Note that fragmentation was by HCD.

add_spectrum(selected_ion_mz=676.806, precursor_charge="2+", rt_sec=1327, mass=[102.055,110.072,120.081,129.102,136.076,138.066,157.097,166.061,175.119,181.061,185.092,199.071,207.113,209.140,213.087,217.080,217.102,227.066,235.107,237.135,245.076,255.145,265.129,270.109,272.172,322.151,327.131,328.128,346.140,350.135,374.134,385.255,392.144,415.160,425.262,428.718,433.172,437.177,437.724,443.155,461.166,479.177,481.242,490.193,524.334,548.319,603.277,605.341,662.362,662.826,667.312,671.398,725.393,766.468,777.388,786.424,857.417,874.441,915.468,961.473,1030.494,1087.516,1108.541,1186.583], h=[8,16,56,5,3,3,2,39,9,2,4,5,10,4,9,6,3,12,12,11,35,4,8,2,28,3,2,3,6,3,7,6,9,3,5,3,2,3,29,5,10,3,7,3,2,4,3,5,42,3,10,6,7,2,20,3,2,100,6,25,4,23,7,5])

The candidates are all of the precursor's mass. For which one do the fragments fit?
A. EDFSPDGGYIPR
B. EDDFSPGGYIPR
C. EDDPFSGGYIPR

The answer is A.

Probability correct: 0.90
Assigned peaks:
| m/z | ion |
|---|---|
| 102.055 | a1 |
| 120.081 | imm F |
| 136.076 | imm Y |
| 157.097 | int(SP-CO) |
| 175.119 | y1 |
| 185.092 | int(SP) |
| 207.113 | int(FS-CO) |
| 213.087 | int(PD) |
| 217.080 | a2 |
| 227.066 | b2-H2O |
| 235.107 | int(FS) |
| 245.076 | b2 |
| 255.145 | y2-NH3 |
| 270.109 | int(PDG) |
| 272.172 | y2 |
| 327.131 | int(PDGG) |
| 350.135 | int(DFS) |
| 374.134 | b3-H2O |
| 385.255 | y3 |
| 392.144 | b3 |
| 428.718 | y8-H2O²⁺ |
| 437.724 | y8²⁺ |
| 461.166 | b4-H2O |
| 479.177 | b4 |
| 481.242 | y9²⁺ |
| 490.193 | int(PDGGY) |
| 548.319 | y4 |
| 603.277 | y11-H2O²⁺ |
| 605.341 | y5 |
| 662.362 | y6 |
| 777.388 | y7 |
| 857.417 | y8-NH3 |
| 874.441 | y8 |
| 961.473 | y9 |
| 1108.541 | y10 |